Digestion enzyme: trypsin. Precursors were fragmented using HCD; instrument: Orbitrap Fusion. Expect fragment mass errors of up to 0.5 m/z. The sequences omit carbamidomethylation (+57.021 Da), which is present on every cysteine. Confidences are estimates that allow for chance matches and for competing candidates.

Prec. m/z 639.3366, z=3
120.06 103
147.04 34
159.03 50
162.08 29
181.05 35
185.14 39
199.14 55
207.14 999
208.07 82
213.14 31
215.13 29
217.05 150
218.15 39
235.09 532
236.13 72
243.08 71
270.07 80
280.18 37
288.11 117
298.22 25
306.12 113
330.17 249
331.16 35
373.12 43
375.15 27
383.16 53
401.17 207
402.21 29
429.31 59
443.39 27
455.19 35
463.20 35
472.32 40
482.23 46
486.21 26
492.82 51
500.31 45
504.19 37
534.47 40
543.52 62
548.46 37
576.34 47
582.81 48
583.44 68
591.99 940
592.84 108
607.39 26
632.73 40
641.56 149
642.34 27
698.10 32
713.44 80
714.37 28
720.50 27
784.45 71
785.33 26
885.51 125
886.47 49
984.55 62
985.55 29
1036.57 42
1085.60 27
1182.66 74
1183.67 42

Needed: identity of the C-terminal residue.
Lysine [K].

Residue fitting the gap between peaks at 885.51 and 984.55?
Gap of 99.04 observed, consistent with residue mass 99.07 for valine (V).

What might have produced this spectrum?
SFASDLIPTVTAHLNMAK
How sure: confident

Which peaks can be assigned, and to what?
120.06 imm. F, 207.14 a2, 217.05 b2-H2O, 235.09 b2, 288.11 b3-H2O, 306.12 b3, 375.15 b4-H2O, 463.20 y4, 492.82 y9++, 543.52 y10++, 576.34 y5, 591.99 y11++, 713.44 y6, 714.37 y6 M+1, 885.51 y8, 886.47 y8 M+1, 984.55 y9, 985.55 y9 M+1, 1085.60 y10, 1182.66 y11, 1183.67 y11 M+1

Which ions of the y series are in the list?
y4, y5, y6, y8, y9, y10 and y11.

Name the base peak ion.
The signal at m/z 207.14 is annotated a2: the first 2 residues (SF), charge 1+, minus CO.